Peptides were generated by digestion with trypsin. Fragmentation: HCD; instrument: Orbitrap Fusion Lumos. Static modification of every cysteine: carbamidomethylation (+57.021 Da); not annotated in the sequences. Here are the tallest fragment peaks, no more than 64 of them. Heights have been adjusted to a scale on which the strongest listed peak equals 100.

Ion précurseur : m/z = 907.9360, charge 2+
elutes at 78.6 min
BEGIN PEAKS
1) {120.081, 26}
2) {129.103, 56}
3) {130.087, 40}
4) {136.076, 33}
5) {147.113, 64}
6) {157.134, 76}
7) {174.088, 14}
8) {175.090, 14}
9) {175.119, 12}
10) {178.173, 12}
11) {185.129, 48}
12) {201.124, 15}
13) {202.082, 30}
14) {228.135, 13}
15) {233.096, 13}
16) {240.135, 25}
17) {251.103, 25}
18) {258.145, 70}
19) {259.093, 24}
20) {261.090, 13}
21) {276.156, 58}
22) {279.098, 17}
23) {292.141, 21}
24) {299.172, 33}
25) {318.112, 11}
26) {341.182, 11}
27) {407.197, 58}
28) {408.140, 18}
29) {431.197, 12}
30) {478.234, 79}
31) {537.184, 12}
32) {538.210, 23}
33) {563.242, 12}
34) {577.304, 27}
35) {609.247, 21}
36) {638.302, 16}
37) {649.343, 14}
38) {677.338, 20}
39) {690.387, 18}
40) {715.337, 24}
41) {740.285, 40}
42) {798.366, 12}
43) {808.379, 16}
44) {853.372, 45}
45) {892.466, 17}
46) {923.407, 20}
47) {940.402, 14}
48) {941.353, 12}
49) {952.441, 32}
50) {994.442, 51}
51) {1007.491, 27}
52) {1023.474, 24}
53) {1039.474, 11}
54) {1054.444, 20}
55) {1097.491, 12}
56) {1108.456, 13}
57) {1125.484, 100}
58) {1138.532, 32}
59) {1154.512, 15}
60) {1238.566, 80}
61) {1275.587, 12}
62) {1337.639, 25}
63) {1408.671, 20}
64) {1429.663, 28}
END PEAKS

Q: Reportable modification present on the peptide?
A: None to report.

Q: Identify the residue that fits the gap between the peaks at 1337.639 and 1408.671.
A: The spacing of 71.032 matches alanine (A), whose residue mass is 71.037.

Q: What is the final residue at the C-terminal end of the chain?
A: Lysine, i.e. K.

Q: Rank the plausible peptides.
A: AINSPGHMDAMLVAMEK
Reliability: firm

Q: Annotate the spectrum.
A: 147.113 = y1; 276.156 = y2; 407.197 = y3; 478.234 = y4; 577.304 = y5; 690.387 = y6; 892.466 = y8; 1007.491 = y9; 1138.532 = y10; 1275.587 = y11; 638.302 = y11²⁺; 1429.663 = y13; 715.337 = y13²⁺; 185.129 = b2; 299.172 = b3; 677.338 = b7; 808.379 = b8; 923.407 = b9; 994.442 = b10; 1125.484 = b11; 563.242 = b11²⁺; 1238.566 = b12; 1337.639 = b13; 1408.671 = b14; 129.103 = y1-H2O; 130.087 = y1-NH3; 258.145 = y2-H2O; 1108.456 = b11-NH3; 157.134 = a2; 649.343 = a7; 1097.491 = a11; 174.088 = internal NS-CO; 202.082 = internal NS; 228.135 = internal IN; 233.096 = internal ME-CO; 261.090 = internal ME; 292.141 = internal PGH; 318.112 = internal MDA; 431.197 = internal DAML; 538.210 = internal PGHMD; 609.247 = internal PGHMDA

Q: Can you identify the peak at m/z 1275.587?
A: m/z 1275.587 corresponds to y11, i.e. the last 11 residues (HMDAMLVAMEK), charge 1+.

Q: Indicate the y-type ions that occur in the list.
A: y1, y2, y3, y4, y5, y6, y8, y9, y10, y11 and y13.